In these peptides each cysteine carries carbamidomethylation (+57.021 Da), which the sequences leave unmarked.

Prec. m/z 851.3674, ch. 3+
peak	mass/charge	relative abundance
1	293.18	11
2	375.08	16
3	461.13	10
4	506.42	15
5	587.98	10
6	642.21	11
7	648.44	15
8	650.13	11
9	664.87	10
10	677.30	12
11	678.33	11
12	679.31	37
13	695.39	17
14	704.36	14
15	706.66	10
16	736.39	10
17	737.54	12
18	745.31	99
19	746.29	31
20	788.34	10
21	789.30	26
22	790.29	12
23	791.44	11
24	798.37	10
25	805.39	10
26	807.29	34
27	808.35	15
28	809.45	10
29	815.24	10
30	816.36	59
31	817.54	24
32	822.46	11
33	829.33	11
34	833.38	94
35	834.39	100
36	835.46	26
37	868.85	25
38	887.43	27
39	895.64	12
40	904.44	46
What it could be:
1. TAEETGAESSGATESQEAAPAATEEK - low
Precursor neutral mass: 2551.080 Da
Annotated peaks: 745.31 y7, 833.38 b17++, 816.36 y8, 904.44 b19++, 746.29 y7 iso1, 887.43 y9, 789.30 b8, 868.85 b18++, 817.54 y8 iso1, 648.44 y6, 790.29 b8 iso1, 642.21 b7-H2O, 587.98 b13-H2O++, 798.37 y8-H2O

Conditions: Taxonomy: Myxococcus xanthus DK 1622. Experimental condition: strain: DK1622; material: colony cells from interaction zone; medium: CTT agar (1.5%); pairing: wild type with wild type (non-boundary); genotype: wild type. Proteolysis was carried out with trypsin. Instrument = LTQ Orbitrap Velos; fragmentation = CID. MS2 resolution: low (0.5 m/z tolerance).